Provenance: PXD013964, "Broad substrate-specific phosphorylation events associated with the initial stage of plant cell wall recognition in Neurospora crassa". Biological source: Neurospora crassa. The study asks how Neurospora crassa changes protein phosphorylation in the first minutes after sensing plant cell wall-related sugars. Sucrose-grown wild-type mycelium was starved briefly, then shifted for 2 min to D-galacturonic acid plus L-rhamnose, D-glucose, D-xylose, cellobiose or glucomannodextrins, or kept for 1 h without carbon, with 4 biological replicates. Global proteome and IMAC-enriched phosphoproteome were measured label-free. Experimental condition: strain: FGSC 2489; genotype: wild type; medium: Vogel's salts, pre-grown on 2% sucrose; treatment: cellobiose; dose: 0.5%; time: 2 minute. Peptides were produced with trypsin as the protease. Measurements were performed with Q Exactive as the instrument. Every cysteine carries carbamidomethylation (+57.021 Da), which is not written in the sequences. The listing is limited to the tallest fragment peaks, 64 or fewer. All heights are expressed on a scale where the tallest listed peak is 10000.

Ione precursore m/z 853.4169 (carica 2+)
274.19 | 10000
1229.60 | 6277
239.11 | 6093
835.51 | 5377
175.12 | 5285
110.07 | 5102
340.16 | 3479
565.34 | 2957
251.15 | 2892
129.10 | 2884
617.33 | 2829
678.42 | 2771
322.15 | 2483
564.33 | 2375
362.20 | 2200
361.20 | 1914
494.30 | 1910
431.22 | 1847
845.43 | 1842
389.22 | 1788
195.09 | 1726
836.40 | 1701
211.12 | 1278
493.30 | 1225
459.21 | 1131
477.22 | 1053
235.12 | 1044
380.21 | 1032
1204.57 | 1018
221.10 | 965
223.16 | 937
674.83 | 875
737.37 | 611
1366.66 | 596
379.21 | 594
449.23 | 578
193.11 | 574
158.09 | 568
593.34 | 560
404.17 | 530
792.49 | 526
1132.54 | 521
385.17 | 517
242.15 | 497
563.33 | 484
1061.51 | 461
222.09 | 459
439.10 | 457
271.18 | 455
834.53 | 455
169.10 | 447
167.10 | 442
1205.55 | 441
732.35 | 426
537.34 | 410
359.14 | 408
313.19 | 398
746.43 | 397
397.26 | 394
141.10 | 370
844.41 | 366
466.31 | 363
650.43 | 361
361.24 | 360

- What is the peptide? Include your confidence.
  THTHPATDIDLDDVR - highly likely

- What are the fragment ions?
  {"274.19": "y2", "1229.60": "y11", "239.11": "b2", "175.12": "y1", "110.07": "H immonium", "340.16": "b3", "617.33": "y5", "322.15": "b3-18", "845.43": "y7", "389.22": "y3", "211.12": "a2", "459.21": "b4-18", "477.22": "b4", "235.12": "int(HP)", "221.10": "b2-18", "674.83": "y12-18^2", "1366.66": "y12", "158.09": "y1-17", "1132.54": "y10", "385.17": "int(PATD)", "1061.51": "y9", "169.10": "int(PA)", "732.35": "y6", "141.10": "int(PA-28)", "844.41": "prec-18^2"}

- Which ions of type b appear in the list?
  b2, b3 and b4.

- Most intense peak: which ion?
  Ion: y2. m/z: 274.19. Corresponds to the last 2 residues (VR), charge 1+.